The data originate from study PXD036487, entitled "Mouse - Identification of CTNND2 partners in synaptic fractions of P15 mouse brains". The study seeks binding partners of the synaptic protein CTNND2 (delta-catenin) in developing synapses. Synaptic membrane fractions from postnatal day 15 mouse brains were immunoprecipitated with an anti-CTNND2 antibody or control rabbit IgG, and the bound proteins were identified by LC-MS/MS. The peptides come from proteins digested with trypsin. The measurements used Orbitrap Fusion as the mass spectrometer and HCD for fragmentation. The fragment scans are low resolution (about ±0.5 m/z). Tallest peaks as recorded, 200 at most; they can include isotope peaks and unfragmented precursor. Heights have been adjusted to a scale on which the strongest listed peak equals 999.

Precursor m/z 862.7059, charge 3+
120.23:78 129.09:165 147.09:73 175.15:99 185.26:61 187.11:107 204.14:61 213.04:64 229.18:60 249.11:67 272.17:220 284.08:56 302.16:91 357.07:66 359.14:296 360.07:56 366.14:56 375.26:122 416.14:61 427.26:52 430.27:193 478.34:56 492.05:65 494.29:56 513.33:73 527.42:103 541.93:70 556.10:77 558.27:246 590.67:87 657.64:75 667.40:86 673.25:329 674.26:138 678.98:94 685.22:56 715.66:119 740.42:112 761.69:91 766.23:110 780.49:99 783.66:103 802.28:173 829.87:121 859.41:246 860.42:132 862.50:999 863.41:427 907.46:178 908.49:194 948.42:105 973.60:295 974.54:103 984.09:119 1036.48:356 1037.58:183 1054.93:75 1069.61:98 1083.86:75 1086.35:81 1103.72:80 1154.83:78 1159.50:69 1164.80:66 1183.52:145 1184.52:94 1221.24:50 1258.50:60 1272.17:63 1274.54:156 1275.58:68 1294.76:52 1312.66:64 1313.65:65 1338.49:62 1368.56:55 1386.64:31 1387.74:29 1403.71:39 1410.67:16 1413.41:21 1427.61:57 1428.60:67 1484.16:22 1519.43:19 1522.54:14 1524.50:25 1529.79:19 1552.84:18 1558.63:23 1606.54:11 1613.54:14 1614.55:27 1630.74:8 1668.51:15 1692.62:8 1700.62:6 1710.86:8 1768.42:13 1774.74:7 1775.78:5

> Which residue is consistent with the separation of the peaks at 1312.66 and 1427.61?
Between the peaks lies a gap of 114.95, matching aspartate (D), for which the residue mass is 115.03.

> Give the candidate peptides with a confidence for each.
{"KAYMQGEVEFEDGENGEDGAASPR": "99%"}

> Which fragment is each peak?
1036.48: b9, 673.25: y7, 359.14: y3, 973.60: y10, 859.41: y9, 558.27: y6, 272.17: y2, 430.27: y4, 1037.58: b9 iso1, 907.46: b8, 802.28: y8, 1274.54: y13, 1183.52: b10, 674.26: y7 iso1, 860.42: y9 iso1, 948.42: b17-H2O^2+, 974.54: y10 iso1, 175.15: y1, 1184.52: b10 iso1, 1159.50: y12, 1275.58: y13 iso1, 1313.65: b11 iso1, 1312.66: b11, 1427.61: b12, 360.07: y3 iso1, 494.29: b4, 1403.71: y14, 1410.67: b12-NH3, 1613.54: b14

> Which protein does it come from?
Inositol 1,4,5-trisphosphate-gated calcium channel ITPR1 (Itpr1, P11881), residues 2126 to 2149.

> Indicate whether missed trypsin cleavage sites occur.
Yes: after K1 (1 in all).

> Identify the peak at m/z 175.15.
Peak m/z 175.15 -> y1: the last residue (R), charge 1+.